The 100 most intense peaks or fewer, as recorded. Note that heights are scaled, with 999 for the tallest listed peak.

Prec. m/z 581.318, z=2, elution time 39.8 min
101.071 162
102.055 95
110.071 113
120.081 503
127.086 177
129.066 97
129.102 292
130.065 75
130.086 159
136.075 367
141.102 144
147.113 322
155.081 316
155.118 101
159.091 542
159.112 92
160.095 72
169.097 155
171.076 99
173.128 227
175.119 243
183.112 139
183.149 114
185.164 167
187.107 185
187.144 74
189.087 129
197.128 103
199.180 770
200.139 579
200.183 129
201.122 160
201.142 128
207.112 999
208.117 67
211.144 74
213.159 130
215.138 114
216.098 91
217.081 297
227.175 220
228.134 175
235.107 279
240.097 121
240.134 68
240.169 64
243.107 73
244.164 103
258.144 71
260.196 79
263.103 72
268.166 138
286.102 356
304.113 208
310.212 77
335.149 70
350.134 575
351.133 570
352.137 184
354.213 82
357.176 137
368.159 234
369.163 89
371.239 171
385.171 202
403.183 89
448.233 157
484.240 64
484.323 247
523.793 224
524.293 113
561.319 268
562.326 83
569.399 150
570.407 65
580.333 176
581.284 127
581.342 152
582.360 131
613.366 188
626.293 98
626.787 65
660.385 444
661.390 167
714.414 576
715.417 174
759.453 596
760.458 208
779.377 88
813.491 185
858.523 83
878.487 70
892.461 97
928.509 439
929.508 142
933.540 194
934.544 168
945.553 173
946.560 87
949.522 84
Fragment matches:
m/z 175.119: y1
m/z 335.149: y2
m/z 448.233: y3
m/z 561.319: y4
m/z 660.385: y5
m/z 759.453: y6
m/z 858.523: y7
m/z 945.553: y8
m/z 217.081: b2
m/z 304.113: b3
m/z 403.183: b4
m/z 286.102: b3-H2O
m/z 385.171: b4-H2O
m/z 484.240: b5-H2O
m/z 189.087: a2
m/z 562.326: y4 isotope
m/z 661.390: y5 isotope
m/z 760.458: y6 isotope
m/z 946.560: y8 isotope
Likeliest peptide: TDSVVVLLC(cam)R (near certain, 99%)
PTMs: carbamidomethylation on C9
Elemental formula: C49H88N14O16S
Bond coverage: 8 of 9
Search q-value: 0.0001
Protein's organism: Arabidopsis thaliana
Measured neutral mass: 1160.621 Da
Order not fixed by the main ion series: T1-D2
Looks chimeric with: SFDVTELPVR, charge 2, m/z 581.81; its peaks: b2 235.107, b3 350.134, y3 371.239, y4 484.323, y5 613.366, y6 714.414, y8 928.509

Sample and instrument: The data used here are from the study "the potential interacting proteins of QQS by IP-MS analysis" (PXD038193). Biological source: Arabidopsis thaliana. The digest was prepared with trypsin. Acquisition: HCD on LTQ.